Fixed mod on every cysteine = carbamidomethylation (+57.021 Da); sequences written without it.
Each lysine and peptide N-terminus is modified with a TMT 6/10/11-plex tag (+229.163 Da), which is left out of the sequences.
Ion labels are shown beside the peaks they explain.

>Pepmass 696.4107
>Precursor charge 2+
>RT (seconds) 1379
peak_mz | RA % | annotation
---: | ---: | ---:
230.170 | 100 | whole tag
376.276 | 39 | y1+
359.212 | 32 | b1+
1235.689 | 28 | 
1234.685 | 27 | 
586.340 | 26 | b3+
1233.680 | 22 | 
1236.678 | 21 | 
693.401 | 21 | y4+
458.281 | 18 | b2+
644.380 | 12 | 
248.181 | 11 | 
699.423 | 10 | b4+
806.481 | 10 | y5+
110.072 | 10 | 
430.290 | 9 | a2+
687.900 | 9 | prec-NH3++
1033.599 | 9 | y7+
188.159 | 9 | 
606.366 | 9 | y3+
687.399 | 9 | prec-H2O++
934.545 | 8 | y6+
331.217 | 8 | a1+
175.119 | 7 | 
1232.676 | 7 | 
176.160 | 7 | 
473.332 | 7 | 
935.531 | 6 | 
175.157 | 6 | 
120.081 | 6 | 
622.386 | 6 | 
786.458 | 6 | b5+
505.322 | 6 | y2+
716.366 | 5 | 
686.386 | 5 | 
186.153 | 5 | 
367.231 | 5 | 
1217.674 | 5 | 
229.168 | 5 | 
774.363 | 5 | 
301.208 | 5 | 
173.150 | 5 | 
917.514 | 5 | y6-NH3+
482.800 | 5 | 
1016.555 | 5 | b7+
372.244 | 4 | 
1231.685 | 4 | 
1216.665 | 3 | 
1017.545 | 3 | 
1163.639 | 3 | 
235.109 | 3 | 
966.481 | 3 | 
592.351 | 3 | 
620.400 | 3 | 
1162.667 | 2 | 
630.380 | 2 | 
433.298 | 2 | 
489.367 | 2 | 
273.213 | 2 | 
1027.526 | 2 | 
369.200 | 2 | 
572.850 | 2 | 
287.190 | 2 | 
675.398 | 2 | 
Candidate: EVQISTEK, probability 99%
Modified residues: only the fixed ones
Precursor error: -0.4 ppm
Matched intensity: 54%
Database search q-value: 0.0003
Protein: Intermembrane lipid transfer protein VPS13C (VPS13C, Q709C8)
Organism: Homo sapiens

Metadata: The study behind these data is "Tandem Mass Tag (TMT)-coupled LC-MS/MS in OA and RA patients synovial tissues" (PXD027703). Sample species: Homo sapiens. Quantitative proteomics comparing synovial tissue from rheumatoid arthritis and osteoarthritis patients undergoing joint replacement. Patient samples were pooled into three groups per disease, TMT-labelled, combined into one multiplex and fractionated by high pH reversed phase; each run is one fraction of the mixed sample. The digesting enzyme was trypsin. Mass spectrometer: Q Exactive. Fragmentation method: HCD.